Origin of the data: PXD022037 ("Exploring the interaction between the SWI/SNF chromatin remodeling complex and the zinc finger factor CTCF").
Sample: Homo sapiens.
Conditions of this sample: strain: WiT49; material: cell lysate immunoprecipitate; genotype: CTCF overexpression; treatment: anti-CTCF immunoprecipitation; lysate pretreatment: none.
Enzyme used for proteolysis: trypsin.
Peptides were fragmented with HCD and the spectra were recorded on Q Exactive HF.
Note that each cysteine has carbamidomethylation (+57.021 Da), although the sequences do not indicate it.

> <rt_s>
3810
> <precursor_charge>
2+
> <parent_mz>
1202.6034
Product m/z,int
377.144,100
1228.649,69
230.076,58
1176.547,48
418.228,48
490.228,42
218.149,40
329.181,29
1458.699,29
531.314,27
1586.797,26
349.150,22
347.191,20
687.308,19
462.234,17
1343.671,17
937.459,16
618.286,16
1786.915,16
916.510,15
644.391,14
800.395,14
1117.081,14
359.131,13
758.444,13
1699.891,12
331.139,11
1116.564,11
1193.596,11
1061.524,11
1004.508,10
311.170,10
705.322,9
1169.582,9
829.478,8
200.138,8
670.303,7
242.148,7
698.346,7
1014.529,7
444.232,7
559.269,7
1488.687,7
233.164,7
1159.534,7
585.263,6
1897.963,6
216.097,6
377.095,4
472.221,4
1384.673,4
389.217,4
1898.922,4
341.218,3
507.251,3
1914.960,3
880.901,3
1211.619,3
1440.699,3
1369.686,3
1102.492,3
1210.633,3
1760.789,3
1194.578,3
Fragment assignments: no assignments
Call: not identified